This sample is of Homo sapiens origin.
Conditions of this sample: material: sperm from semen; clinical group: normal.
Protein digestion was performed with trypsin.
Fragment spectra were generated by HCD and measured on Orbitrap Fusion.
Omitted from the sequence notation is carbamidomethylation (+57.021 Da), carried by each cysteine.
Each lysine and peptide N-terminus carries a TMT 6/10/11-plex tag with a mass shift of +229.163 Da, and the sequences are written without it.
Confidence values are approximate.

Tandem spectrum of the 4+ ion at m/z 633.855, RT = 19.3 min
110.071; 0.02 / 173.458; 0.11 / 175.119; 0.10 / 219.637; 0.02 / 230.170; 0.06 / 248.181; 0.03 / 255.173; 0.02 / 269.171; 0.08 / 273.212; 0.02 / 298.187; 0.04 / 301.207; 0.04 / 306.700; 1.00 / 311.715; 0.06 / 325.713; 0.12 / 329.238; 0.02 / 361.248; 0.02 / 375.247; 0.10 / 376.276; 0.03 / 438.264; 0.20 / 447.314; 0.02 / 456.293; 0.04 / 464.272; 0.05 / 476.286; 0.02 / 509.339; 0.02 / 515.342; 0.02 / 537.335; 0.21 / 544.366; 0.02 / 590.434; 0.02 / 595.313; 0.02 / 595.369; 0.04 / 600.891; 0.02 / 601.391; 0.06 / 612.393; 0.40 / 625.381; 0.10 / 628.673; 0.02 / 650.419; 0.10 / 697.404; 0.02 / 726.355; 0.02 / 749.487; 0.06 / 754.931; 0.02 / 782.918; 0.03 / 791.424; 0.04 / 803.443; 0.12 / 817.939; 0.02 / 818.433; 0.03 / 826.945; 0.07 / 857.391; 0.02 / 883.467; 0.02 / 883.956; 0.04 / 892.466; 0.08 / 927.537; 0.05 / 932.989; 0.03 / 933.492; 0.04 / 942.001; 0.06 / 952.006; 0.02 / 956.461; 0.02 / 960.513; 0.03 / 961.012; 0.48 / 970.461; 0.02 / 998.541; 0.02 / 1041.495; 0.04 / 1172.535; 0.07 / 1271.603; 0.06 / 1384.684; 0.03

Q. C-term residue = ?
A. Arginine (R)

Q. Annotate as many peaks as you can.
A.
- 175.119: y(1)
- 515.342: y(4)
- 612.393: y(5)
- 306.700: y(5)²⁺
- 927.537: y(8)
- 464.272: y(8)²⁺
- 791.424: y(14)²⁺
- 826.945: y(15)²⁺
- 892.466: y(16)²⁺
- 595.313: y(16)³⁺
- 942.001: y(17)²⁺
- 998.541: y(18)²⁺
- 301.207: b(1)
- 438.264: b(2)
- 219.637: b(2)²⁺
- 537.335: b(3)
- 269.171: b(3)²⁺
- 650.419: b(4)
- 325.713: b(4)²⁺
- 749.487: b(5)
- 375.247: b(5)²⁺
- 476.286: b(7)²⁺
- 697.404: b(11)²⁺
- 803.443: b(13)²⁺
- 961.012: b(16)²⁺
- 595.369: y(5)-NH3
- 298.187: y(5)-NH3²⁺
- 782.918: y(14)-NH3²⁺
- 817.939: y(15)-H2O²⁺
- 818.433: y(15)-NH3²⁺
- 883.467: y(16)-H2O²⁺
- 883.956: y(16)-NH3²⁺
- 932.989: y(17)-H2O²⁺
- 933.492: y(17)-NH3²⁺
- 952.006: b(16)-H2O²⁺
- 273.212: a(1)
- 509.339: a(3)
- 110.071: H immonium
- 230.170: tag ion

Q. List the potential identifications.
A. AHVIVMAATNRPN[Deamidated]SIDPALRR (confidence 0.98)

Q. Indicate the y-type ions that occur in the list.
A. y1, y4, y5, y8, y14, y15, y16, y17 and y18.

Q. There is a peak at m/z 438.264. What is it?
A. The peak at m/z 438.264 is assigned to b(2), which represents the first 2 residues (AH), charge 1+.

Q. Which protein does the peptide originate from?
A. Transitional endoplasmic reticulum ATPase (VCP, P55072), residues 339 to 359.

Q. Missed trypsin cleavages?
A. 1, after R20.